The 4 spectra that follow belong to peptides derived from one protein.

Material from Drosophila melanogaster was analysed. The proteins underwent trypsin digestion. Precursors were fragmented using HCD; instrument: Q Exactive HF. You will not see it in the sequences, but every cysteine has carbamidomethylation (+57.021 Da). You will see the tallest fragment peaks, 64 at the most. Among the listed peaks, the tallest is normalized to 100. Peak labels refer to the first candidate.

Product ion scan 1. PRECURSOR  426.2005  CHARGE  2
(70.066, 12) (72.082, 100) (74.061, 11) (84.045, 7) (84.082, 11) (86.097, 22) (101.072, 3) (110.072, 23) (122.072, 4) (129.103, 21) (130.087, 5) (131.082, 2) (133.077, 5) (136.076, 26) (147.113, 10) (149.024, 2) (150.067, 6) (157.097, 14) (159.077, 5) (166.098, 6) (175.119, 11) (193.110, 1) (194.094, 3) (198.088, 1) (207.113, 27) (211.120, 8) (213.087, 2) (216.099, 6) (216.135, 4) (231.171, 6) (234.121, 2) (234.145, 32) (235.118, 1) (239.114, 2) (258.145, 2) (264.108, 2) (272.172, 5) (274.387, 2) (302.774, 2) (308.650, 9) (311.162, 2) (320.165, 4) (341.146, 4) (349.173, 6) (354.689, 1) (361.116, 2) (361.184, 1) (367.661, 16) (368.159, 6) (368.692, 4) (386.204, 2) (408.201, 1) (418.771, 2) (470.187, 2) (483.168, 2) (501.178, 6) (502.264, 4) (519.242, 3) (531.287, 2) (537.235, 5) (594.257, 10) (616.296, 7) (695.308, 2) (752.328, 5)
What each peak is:
* 72.082 = imm(V)
* 234.145 = y2+
* 129.103 = a2+
* 367.661 = y8-H2O++
* 157.097 = b2+
* 74.061 = imm(T)
* 84.082 = imm(K-NH3)
* 594.257 = y6+
* 147.113 = y1+
* 349.173 = y3+
* 216.099 = int(GTG)
* 130.087 = y1-NH3+
* 159.077 = int(GT)
* 752.328 = y8+
* 537.235 = y5+
* 216.135 = y2-H2O+
* 258.145 = b3+
* 695.308 = y7+
* 361.116 = int(GGMD)
* 131.082 = int(GT-CO)
* 198.088 = int(GTG-H2O)
Call: VGTGGMDSK
Conf.: near certain, 99%

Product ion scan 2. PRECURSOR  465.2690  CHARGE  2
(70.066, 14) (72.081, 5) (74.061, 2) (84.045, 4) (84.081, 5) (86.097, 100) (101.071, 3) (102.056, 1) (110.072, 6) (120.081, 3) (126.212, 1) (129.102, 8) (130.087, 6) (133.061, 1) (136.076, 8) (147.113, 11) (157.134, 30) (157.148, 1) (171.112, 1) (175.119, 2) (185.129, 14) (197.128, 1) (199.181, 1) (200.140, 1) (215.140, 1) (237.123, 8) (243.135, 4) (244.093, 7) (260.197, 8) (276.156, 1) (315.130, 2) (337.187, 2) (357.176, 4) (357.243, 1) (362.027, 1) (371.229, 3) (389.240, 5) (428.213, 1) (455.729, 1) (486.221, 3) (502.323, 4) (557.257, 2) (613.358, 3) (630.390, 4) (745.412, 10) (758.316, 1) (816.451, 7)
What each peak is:
* 86.097 = imm(L/I)
* 157.134 = a2+
* 185.129 = b2+
* 147.113 = y1+
* 745.412 = y6+
* 129.102 = y1-H2O+
* 260.197 = y2+
* 244.093 = int(DQ)
* 816.451 = y7+
* 130.087 = y1-NH3+
* 389.240 = y3+
* 84.081 = imm(K-NH3)
* 502.323 = y4+
* 630.390 = y5+
* 84.045 = imm(E-H2O)
* 357.176 = int(DQL)
* 243.135 = int(LE)
* 486.221 = int(DQLE)
* 371.229 = y3-H2O+
* 101.071 = imm(Q)
* 613.358 = y5-NH3+
* 315.130 = int(ADQ)
* 428.213 = b4+
* 102.056 = imm(E)
* 215.140 = int(LE-CO)
Call: LADQLELK
Conf.: near certain, 99%

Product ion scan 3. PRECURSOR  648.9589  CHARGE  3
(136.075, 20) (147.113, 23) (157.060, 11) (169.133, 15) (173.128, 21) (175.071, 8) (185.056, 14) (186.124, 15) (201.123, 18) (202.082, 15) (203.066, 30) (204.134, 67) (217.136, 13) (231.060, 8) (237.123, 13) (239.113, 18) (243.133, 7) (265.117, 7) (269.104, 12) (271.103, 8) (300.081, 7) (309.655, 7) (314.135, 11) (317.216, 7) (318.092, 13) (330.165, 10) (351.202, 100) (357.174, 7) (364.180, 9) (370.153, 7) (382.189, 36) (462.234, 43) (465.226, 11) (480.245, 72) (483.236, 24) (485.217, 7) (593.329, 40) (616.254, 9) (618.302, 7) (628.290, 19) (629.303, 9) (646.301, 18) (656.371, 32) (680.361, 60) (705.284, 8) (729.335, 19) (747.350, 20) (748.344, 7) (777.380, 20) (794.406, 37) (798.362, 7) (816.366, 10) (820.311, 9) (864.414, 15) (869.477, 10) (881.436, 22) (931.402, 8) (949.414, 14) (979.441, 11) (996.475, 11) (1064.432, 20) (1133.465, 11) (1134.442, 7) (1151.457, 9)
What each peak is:
* 351.202 = y3+
* 480.245 = y4+
* 204.134 = y2+
* 680.361 = y6+
* 462.234 = y4-H2O+
* 593.329 = y5+
* 794.406 = y7+
* 382.189 = b3+
* 203.066 = int(SD)
* 483.236 = b4+
* 147.113 = y1+
* 881.436 = y8+
* 173.128 = int(SI-CO)
* 136.075 = imm(Y)
* 747.350 = b6+
* 1064.432 = b9+
* 777.380 = y7-NH3+
* 628.290 = b5-H2O+
* 729.335 = b6-H2O+
* 646.301 = b5+
* 239.113 = int(HT)
* 201.123 = int(SI)
* 186.124 = y2-H2O+
* 202.082 = int(SN)
* 864.414 = y8-NH3+
* 185.056 = int(SD-H2O)
* 949.414 = b8+
* 318.092 = int(SDD)
* 217.136 = a2+
* 237.123 = int(TY-CO)
* 269.104 = int(MH)
* 1133.465 = b10-H2O+
* 979.441 = y9-NH3+
* 465.226 = b4-H2O+
* 816.366 = b7-H2O+
* 330.165 = int(SIE)
* 1151.457 = b10+
* 364.180 = b3-H2O+
* 175.071 = int(SD-CO)
* 931.402 = b8-H2O+
* 231.060 = int(DD)
* 300.081 = int(SDD-H2O)
* 618.302 = a5+
* 265.117 = int(TY)
* 243.133 = int(IE)
* 370.153 = int(MHT)
Call: LMHTYTSDDSNSIEFGK
Conf.: near certain, 99%

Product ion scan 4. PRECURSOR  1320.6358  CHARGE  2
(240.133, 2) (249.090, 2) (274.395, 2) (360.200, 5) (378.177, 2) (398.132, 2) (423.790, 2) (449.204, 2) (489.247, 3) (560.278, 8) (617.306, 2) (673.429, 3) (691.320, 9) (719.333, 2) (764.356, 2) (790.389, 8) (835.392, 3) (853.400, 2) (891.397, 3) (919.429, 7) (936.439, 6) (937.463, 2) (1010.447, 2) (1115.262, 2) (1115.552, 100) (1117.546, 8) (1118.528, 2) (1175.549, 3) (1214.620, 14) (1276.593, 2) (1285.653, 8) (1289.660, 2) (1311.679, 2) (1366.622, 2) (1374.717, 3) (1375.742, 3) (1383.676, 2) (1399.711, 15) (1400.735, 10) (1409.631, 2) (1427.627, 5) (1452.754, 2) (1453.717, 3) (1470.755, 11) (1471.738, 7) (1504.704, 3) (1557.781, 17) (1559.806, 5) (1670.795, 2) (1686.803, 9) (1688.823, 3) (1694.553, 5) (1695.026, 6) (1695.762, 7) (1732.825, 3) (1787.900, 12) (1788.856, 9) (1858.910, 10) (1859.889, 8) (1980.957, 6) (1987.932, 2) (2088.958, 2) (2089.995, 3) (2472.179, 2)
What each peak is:
* 1115.552 = y10+
* 1557.781 = y15+
* 1399.711 = y13+
* 1214.620 = y11+
* 1470.755 = y14+
* 1858.910 = y18+
* 691.320 = y6+
* 1686.803 = y16+
* 560.278 = y5+
* 790.389 = y7+
* 1285.653 = y12+
* 919.429 = y8+
* 936.439 = b9-H2O+
* 360.200 = y3+
* 1453.717 = y14-NH3+
* 835.392 = b8-H2O+
* 489.247 = y4+
* 1452.754 = y14-H2O+
* 1987.932 = y19+
* 1409.631 = b14-NH3+
* 853.400 = b8+
* 240.133 = b3-H2O+
* 2088.958 = y20+
* 449.204 = int(FTEA)
* 764.356 = b7-H2O+
* 1118.528 = y21++
Call: VGTFFTEATESANAVPVEVMAENAR
Conf.: near certain, 99%

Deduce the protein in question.
Delta-1-pyrroline-5-carboxylate synthase (P5CS, Q9VNW6).

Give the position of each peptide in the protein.
LMHTYTSDDSNSIEFGK (270-286), VGTGGMDSK (290-298), VGTFFTEATESANAVPVEVMAENAR (332-356), LADQLELK (446-453).

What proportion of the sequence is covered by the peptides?
59 of its 776 residues (8%).